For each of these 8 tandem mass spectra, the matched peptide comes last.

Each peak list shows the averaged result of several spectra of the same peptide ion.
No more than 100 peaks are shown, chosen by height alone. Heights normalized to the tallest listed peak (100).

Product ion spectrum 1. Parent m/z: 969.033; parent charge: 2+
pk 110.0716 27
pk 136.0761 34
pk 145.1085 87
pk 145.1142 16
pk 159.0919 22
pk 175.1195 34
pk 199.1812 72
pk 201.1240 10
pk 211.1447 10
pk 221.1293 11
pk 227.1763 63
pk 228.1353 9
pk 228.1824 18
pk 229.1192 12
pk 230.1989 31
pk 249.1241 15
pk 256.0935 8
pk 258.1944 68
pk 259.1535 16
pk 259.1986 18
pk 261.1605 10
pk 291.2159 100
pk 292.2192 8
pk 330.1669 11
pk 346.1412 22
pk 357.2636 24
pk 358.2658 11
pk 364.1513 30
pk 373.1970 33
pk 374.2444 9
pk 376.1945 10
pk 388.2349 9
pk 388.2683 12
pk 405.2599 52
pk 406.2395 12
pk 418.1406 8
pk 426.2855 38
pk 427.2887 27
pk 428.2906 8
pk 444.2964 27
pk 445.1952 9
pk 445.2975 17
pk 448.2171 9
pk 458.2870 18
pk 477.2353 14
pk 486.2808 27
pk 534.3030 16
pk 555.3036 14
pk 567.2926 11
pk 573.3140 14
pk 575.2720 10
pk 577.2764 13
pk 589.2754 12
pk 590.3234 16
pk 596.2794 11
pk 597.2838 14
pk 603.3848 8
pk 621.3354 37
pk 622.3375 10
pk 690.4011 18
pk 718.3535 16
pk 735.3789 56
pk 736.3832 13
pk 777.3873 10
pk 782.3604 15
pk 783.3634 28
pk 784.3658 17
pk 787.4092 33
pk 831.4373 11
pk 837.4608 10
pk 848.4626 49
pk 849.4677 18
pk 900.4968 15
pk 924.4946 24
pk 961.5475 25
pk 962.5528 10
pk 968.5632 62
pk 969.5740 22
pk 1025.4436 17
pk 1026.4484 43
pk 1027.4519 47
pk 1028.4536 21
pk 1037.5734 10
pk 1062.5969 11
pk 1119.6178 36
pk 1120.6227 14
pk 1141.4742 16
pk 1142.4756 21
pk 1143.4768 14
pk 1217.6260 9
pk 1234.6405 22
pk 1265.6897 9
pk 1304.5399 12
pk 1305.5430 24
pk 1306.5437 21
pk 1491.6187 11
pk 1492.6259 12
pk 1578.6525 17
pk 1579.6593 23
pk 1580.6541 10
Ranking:
1. [+144.1021]-NNISVDIISFGNIDK[+144.1021] [confident]
PTMs: an iTRAQ 4-plex tag on the N-terminus and an iTRAQ 4-plex tag on K15
Molecular formula: C80[13C]6H141N21[15N]2O27
Bonds covered: 11 of 14
Explained peaks: y1 +K[+144.1021] = 291.2159 | y2 +D = 406.2395 | y6 = 837.4608 | y7 +S = 924.4946 | y8 +I = 1037.5734 | y10 +DI = 1265.6897 | b1 +[+144.1021]-N = 259.1535 | b2 +N = 373.1970 | b3 +I = 486.2808 | b4 +S = 573.3140 | b6 +VD = 787.4092 | b7 +I = 900.4968 | y2-H2O = 388.2349 | b4-H2O = 555.3036 | a3 = 458.2870 | whole tag = 145.1085 | y1 iso1 = 292.2192

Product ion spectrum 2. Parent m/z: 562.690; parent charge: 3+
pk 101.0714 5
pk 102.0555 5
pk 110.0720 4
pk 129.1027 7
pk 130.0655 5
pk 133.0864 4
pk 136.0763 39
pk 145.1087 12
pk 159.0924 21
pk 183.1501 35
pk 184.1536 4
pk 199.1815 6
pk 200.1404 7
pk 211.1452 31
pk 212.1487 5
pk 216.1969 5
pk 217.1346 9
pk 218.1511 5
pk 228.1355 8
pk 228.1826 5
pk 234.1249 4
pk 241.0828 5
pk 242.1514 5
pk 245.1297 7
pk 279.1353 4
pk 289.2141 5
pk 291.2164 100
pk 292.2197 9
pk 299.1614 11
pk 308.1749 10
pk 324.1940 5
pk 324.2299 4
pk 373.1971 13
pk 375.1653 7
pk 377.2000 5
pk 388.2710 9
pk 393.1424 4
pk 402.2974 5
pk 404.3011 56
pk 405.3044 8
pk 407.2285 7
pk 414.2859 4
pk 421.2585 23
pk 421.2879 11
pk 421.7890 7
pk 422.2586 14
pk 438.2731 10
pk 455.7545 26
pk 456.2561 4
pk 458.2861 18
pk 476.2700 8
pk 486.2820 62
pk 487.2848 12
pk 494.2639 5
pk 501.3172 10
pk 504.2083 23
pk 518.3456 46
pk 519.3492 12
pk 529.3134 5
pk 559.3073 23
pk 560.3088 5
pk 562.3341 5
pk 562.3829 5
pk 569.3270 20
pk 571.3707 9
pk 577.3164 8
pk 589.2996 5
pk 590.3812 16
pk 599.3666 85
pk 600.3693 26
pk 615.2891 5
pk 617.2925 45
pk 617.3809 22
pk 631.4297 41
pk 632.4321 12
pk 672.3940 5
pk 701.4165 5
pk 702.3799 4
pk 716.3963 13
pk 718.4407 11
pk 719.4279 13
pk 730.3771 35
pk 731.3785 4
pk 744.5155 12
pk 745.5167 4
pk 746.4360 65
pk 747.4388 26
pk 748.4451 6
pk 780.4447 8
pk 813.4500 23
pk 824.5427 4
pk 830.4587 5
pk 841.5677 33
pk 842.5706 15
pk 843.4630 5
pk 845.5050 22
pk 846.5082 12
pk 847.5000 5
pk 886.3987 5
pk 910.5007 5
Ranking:
1. [+144.1021]-NNLLFVPLINIK[+144.1021] [confident]
PTMs: an iTRAQ 4-plex tag on the N-terminus and an iTRAQ 4-plex tag on K12
Molecular formula: C75[13C]6H136N18[15N]2O18
Bonds covered: 10 of 11
Explained peaks: y1 +K[+144.1021] = 291.2164 | y2 +I = 404.3011 | y3 +N = 518.3456 | y4 +I = 631.4297 | y5 +L = 744.5155 | y6 +P = 841.5677 | y6 2+ = 421.2879 | b2 +[+144.1021]-NN = 373.1971 | b3 +L = 486.2820 | b4 +L = 599.3666 | b5 +F = 746.4360 | b6 +V = 845.5050 | y3-NH3 = 501.3172 | y6-NH3 = 824.5427 | a3 = 458.2861 | a4 = 571.3707 | a5 = 718.4407 | int(PL-CO) = 183.1501 | int(NL-CO) = 200.1404 | int(PL) = 211.1452 | int(NL) = 228.1355 | int(PLI) = 324.2299 | int(PLIN) = 438.2731 | whole tag = 145.1087 | int(PL-CO) iso1 = 184.1536 | int(PL) iso1 = 212.1487 | y1 iso1 = 292.2197 | y2 iso1 = 405.3044 | y6 2+ iso1 = 421.7890 | b3 iso1 = 487.2848 | y3 iso1 = 519.3492 | b4 iso1 = 600.3693 | y4 iso1 = 632.4321 | y5 iso1 = 745.5167 | b5 iso1 = 747.4388 | b5 iso2 = 748.4451 | y6 iso1 = 842.5706 | b6 iso1 = 846.5082 | b6 iso2 = 847.5000

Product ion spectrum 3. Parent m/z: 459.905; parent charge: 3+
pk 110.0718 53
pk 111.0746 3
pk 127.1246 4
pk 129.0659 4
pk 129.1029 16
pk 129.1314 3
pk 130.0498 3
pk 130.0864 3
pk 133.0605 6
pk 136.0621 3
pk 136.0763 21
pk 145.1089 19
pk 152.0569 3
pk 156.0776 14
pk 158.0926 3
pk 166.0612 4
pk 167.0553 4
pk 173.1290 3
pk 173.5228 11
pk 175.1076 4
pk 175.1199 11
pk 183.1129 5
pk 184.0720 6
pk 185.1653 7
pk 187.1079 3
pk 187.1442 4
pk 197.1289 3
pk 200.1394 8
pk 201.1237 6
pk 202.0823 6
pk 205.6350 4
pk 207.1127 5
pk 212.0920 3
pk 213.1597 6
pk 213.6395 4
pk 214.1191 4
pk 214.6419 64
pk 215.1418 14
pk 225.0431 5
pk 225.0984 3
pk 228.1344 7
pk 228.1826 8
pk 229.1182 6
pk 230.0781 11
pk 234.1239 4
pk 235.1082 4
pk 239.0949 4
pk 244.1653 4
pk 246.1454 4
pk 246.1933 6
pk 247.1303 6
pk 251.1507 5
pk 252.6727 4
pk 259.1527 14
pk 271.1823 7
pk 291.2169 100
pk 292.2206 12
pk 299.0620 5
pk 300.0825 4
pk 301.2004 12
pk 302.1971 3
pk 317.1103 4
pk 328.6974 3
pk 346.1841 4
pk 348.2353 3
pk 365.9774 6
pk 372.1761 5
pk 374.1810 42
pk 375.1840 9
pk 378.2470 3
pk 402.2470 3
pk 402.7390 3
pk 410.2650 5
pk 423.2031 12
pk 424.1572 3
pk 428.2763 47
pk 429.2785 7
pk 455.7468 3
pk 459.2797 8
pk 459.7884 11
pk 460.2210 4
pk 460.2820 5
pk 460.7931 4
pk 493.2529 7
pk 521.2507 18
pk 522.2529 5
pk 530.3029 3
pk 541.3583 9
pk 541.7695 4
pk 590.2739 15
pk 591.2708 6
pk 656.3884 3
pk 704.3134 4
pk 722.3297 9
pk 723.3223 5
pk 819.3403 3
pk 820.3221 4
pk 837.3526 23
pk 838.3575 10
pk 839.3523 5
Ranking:
1. [+144.1021]-NDFSNDLHK[+144.1021] [confident]
PTMs: an iTRAQ 4-plex tag on the N-terminus and an iTRAQ 4-plex tag on K9
Molecular formula: C54[13C]6H92N16[15N]2O19
Bonds covered: 7 of 8
Explained peaks: y1 +K[+144.1021] = 291.2169 | y2 +H = 428.2763 | y2 2+ = 214.6419 | y3 +L = 541.3583 | y3 2+ = 271.1823 | y4 +D = 656.3884 | y4 2+ = 328.6974 | b1 +[+144.1021]-N = 259.1527 | b2 +D = 374.1810 | b3 +F = 521.2507 | b5 +SN = 722.3297 | b6 +D = 837.3526 | y2-H2O = 410.2650 | b4-H2O = 590.2739 | b5-H2O = 704.3134 | b6-H2O = 819.3403 | b6-NH3 = 820.3221 | a2 = 346.1841 | a3 = 493.2529 | int(SN-H2O) = 184.0720 | int(DL-CO) = 201.1237 | int(SN) = 202.0823 | int(FS-CO) = 207.1127 | int(DL) = 229.1182 | int(ND) = 230.0781 | int(FS) = 235.1082 | int(LH) = 251.1507 | int(SND) = 317.1103 | imm(H) = 110.0718 | whole tag = 145.1089 | imm(H) iso1 = 111.0746 | y2 2+ iso1 = 215.1418 | y1 iso1 = 292.2206 | b2 iso1 = 375.1840 | y2 iso1 = 429.2785 | b3 iso1 = 522.2529 | b4-H2O iso1 = 591.2708 | b5 iso1 = 723.3223 | b6 iso1 = 838.3575 | b6 iso2 = 839.3523

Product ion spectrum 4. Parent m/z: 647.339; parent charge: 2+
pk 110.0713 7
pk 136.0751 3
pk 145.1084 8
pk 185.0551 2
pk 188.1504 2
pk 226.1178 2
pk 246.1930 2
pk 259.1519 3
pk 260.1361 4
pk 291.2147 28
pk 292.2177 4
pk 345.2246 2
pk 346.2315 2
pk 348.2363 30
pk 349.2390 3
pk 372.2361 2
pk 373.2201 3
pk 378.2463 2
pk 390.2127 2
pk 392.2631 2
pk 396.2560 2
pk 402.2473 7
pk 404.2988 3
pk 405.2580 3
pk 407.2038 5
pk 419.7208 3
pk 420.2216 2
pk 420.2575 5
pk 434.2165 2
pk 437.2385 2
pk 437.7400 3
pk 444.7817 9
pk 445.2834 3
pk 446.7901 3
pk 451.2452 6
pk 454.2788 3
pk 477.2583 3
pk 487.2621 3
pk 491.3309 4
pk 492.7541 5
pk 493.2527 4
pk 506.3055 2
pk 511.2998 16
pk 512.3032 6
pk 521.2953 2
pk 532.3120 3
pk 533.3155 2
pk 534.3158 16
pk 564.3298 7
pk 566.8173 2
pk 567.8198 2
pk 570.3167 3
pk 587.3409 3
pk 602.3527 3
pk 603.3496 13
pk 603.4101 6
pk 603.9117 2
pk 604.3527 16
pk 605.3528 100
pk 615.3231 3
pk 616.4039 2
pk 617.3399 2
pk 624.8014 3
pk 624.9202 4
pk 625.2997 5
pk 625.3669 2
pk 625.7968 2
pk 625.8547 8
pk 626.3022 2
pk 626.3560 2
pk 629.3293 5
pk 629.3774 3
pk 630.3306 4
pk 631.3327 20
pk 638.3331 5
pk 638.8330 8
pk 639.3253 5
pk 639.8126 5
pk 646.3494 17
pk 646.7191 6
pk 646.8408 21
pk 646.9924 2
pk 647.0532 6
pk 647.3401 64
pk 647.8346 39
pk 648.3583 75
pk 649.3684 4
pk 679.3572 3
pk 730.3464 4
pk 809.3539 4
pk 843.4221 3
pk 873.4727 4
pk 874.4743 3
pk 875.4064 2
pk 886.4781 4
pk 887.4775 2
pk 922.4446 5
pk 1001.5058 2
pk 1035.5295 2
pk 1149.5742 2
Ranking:
1. [+144.1021]-NINEDIC[+57.0215]K[+144.1021] [confident]
PTMs: an iTRAQ 4-plex tag on the N-terminus, carbamidomethylation on C7 and an iTRAQ 4-plex tag on K8
Molecular formula: C48[13C]6H92N14[15N]2O18S
Bonds covered: 6 of 7
Explained peaks: y1 +K[+144.1021] = 291.2147 | y2 +C[+57.0215] = 451.2452 | y3 +I = 564.3298 | y4 +D = 679.3572 | y6 +NE = 922.4446 | y7 +I = 1035.5295 | b1 +[+144.1021]-N = 259.1519 | b2 +I = 372.2361 | b4 +NE = 615.3231 | b5 +D = 730.3464 | y2-NH3 = 434.2165 | precursor-H2O 2+ = 638.3331 | precursor 2+ = 647.3401 | whole tag = 145.1084 | y1 iso1 = 292.2177 | precursor 2+ iso1 = 647.8346

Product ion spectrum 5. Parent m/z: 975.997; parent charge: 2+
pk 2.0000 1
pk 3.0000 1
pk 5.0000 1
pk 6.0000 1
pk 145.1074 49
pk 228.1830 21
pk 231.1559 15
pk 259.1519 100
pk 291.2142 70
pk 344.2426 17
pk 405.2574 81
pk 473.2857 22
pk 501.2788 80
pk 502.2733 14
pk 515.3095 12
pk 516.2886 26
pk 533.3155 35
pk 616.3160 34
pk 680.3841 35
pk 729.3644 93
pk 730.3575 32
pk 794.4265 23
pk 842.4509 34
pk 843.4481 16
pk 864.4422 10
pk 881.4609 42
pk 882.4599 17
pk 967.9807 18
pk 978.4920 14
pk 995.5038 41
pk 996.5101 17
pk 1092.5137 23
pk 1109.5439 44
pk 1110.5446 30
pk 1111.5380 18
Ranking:
1. [+144.1021]-NLENNINNSNFQNK[+144.1021] [confident]
PTMs: an iTRAQ 4-plex tag on the N-terminus and an iTRAQ 4-plex tag on K14
Molecular formula: C76[13C]6H131N25[15N]2O28
Bonds covered: 11 of 13
Species: Plasmodium falciparum
Explained peaks: y1 +K[+144.1021] = 291.2142 | y2 +N = 405.2574 | y3 +Q = 533.3155 | y4 +F = 680.3841 | y5 +N = 794.4265 | y6 +S = 881.4609 | y7 +N = 995.5038 | y8 +N = 1109.5439 | b1 +[+144.1021]-N = 259.1519 | b3 +LE = 501.2788 | b5 +NN = 729.3644 | b6 +I = 842.4509 | y3-H2O = 515.3095 | y3-NH3 = 516.2886 | y8-NH3 = 1092.5137 | a1 = 231.1559 | a2 = 344.2426 | a3 = 473.2857 | whole tag = 145.1074 | b3 iso1 = 502.2733 | b5 iso1 = 730.3575 | b6 iso1 = 843.4481 | y6 iso1 = 882.4599 | y7 iso1 = 996.5101 | y8 iso1 = 1110.5446 | y8 iso2 = 1111.5380

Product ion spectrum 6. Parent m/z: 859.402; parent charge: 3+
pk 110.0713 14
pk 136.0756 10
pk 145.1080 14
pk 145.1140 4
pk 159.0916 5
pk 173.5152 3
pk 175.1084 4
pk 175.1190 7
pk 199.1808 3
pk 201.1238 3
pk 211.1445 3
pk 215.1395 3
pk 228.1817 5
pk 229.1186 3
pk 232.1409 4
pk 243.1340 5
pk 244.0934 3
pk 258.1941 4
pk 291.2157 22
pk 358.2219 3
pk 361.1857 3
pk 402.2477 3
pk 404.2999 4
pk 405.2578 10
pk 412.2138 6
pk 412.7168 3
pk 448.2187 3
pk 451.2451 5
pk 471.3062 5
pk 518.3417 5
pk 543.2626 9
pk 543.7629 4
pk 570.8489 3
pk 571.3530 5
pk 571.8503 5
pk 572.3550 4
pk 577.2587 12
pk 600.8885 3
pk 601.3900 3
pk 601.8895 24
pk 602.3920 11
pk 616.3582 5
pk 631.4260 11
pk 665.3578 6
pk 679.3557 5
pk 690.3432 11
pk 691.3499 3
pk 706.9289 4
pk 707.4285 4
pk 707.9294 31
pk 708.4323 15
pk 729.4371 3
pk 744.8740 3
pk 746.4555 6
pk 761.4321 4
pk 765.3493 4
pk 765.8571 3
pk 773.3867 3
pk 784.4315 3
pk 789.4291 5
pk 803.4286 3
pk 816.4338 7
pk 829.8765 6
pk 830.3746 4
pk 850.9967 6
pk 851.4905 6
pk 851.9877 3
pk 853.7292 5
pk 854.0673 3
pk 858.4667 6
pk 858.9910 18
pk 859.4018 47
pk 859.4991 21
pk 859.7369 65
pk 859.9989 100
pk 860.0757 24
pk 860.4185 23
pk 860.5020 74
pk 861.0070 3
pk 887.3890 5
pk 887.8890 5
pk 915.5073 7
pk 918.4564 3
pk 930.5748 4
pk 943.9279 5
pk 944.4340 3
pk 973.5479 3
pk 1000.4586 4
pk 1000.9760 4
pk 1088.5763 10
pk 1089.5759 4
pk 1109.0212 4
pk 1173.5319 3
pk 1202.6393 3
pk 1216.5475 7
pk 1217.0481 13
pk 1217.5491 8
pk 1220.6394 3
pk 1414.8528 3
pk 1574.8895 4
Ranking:
1. [+144.1021]-SESELIDELSEDFDRSEC[+57.0215]K[+144.1021] [confident]
PTMs: an iTRAQ 4-plex tag on the N-terminus, carbamidomethylation on C18 and an iTRAQ 4-plex tag on K19
Molecular formula: C101[13C]6H170N26[15N]2O43S
Bonds covered: 12 of 18
Explained peaks: y1 +K[+144.1021] = 291.2157 | y2 +C[+57.0215] = 451.2451 | y5 2+ +RSE = 412.2138 | y7 2+ +FD = 543.2626 | y11 2+ = 765.3493 | y12 2+ +E = 829.8765 | y13 2+ +D = 887.3890 | y14 2+ +I = 943.9279 | b1 +[+144.1021]-S = 232.1409 | b2 +E = 361.1857 | b3 +S = 448.2187 | b4 +E = 577.2587 | b5 +L = 690.3432 | b6 +I = 803.4286 | b7 +D = 918.4564 | precursor-NH3 3+ = 853.7292 | precursor 3+ = 859.4018 | whole tag = 145.1080 | y5 2+ iso1 = 412.7168 | y7 2+ iso1 = 543.7629 | b5 iso1 = 691.3499 | y11 2+ iso1 = 765.8571 | y12 2+ iso1 = 830.3746 | precursor-NH3 3+ iso1 = 854.0673 | precursor 3+ iso1 = 859.7369 | precursor 3+ iso2 = 860.0757 | precursor 3+ iso3 = 860.4185 | y13 2+ iso1 = 887.8890 | y14 2+ iso1 = 944.4340

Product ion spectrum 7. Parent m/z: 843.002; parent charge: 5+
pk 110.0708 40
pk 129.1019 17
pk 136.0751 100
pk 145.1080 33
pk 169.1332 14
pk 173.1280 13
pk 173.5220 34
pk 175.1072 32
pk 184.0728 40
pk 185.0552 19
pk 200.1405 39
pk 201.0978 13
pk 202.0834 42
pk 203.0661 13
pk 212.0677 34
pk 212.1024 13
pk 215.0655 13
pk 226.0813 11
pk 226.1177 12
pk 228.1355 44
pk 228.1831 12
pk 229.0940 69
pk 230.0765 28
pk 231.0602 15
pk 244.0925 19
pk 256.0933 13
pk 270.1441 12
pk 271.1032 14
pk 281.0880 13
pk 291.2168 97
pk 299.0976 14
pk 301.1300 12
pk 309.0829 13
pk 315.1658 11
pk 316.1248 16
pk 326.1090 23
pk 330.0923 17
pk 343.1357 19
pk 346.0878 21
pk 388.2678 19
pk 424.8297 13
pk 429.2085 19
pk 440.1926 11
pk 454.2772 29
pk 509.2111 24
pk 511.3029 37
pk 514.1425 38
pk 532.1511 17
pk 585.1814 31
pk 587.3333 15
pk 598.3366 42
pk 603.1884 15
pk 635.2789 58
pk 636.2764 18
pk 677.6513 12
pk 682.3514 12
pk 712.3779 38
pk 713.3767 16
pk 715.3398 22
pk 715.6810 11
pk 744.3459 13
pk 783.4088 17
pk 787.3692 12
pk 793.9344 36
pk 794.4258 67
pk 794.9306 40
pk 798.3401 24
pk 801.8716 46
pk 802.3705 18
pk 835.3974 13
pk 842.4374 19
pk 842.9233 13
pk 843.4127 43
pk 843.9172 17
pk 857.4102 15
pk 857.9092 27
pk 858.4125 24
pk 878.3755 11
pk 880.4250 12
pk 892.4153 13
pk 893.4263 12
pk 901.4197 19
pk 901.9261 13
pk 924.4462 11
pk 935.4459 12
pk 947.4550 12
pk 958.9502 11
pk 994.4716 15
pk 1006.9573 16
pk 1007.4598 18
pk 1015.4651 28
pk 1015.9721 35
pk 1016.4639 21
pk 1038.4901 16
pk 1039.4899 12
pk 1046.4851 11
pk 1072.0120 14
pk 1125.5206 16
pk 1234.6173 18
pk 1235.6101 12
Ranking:
1. [+144.1021]-SSSNDYESSK[+144.1021]NNISNNINSSINSNINNNNANSGYK[+144.1021] [confident]
PTMs: an iTRAQ 4-plex tag on the N-terminus, an iTRAQ 4-plex tag on K10 and an iTRAQ 4-plex tag on K35
Molecular formula: C162[13C]9H272N53[15N]3O68
Bonds covered: 14 of 34
Explained peaks: y1 +K[+144.1021] = 291.2168 | y2 +Y = 454.2772 | y3 +G = 511.3029 | y4 +S = 598.3366 | y5 +N = 712.3779 | y6 +A = 783.4088 | y9 +NNN = 1125.5206 | b5 = 635.2789 | b6 +Y = 798.3401 | b11 2+ = 744.3459 | b13 2+ +NI = 857.9092 | b14 2+ +S = 901.4197 | b16 2+ +NN = 1015.4651 | b17 2+ +I = 1072.0120 | y7-NH3 = 880.4250 | y8-NH3 = 994.4716 | b14-H2O 2+ = 892.4153 | b16-NH3 2+ = 1006.9573 | int(NIS) = 315.1658 | int(SNN) = 316.1248 | int(NNN) = 343.1357 | int(NNIS) = 429.2085 | imm(Y) = 136.0751 | whole tag = 145.1080 | b5 iso1 = 636.2764 | y5 iso1 = 713.3767 | b13 2+ iso1 = 858.4125 | b14 2+ iso1 = 901.9261 | b16-NH3 2+ iso1 = 1007.4598 | b16 2+ iso1 = 1015.9721 | b16 2+ iso2 = 1016.4639

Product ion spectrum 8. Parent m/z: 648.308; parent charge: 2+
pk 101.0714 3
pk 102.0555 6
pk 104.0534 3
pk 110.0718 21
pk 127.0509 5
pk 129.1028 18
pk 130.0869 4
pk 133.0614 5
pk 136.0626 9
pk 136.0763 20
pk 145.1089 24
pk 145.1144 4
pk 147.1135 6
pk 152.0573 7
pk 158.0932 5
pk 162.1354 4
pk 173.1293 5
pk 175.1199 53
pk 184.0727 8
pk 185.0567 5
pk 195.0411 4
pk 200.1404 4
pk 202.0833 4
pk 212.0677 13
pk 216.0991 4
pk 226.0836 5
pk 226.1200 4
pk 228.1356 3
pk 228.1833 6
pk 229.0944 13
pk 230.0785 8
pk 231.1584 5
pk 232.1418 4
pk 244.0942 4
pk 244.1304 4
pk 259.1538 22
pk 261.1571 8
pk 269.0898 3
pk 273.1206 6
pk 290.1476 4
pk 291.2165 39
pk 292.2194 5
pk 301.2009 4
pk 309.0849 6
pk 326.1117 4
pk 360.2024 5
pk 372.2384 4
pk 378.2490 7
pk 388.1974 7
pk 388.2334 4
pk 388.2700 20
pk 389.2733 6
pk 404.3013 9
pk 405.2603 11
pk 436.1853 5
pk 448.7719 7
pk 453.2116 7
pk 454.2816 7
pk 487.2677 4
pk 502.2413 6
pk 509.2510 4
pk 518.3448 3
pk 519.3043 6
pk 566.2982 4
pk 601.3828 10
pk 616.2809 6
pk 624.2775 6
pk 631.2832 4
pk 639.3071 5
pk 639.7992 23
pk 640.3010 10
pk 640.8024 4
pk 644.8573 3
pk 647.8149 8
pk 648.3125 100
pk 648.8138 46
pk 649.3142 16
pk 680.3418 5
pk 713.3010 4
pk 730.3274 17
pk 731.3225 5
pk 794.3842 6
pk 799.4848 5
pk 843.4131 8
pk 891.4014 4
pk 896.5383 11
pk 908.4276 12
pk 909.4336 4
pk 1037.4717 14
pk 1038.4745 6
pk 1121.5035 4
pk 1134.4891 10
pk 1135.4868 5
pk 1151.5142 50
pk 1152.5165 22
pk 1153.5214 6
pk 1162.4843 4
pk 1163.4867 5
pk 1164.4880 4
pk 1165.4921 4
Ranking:
1. [+144.1021]-NENNNIYDR [confident]
PTMs: an iTRAQ 4-plex tag on the N-terminus
Molecular formula: C50[13C]3H82N17[15N]O20
Bonds covered: 8 of 8
Explained peaks: y1 +R = 175.1199 | y2 +D = 290.1476 | y3 +Y = 453.2116 | y4 +I = 566.2982 | y5 +N = 680.3418 | y6 +N = 794.3842 | y7 +N = 908.4276 | y8 +E = 1037.4717 | b1 +[+144.1021]-N = 259.1538 | b2 +E = 388.1974 | b3 +N = 502.2413 | b4 +N = 616.2809 | b5 +N = 730.3274 | b6 +I = 843.4131 | b8 +YD = 1121.5035 | y1-NH3 = 158.0932 | y2-NH3 = 273.1206 | y3-NH3 = 436.1853 | y7-NH3 = 891.4014 | b5-NH3 = 713.3010 | a1 = 231.1584 | a2 = 360.2024 | precursor-H2O 2+ = 639.3071 | precursor-NH3 2+ = 639.7992 | precursor 2+ = 648.3125 | imm(E) = 102.0555 | imm(Y) = 136.0763 | whole tag = 145.1089 | precursor-NH3 2+ iso1 = 640.3010 | precursor-NH3 2+ iso2 = 640.8024 | precursor 2+ iso1 = 648.8138 | precursor 2+ iso2 = 649.3142 | b5 iso1 = 731.3225 | y7 iso1 = 909.4336 | y8 iso1 = 1038.4745

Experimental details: Taxonomy: Plasmodium falciparum. Fragmentation technique: HCD.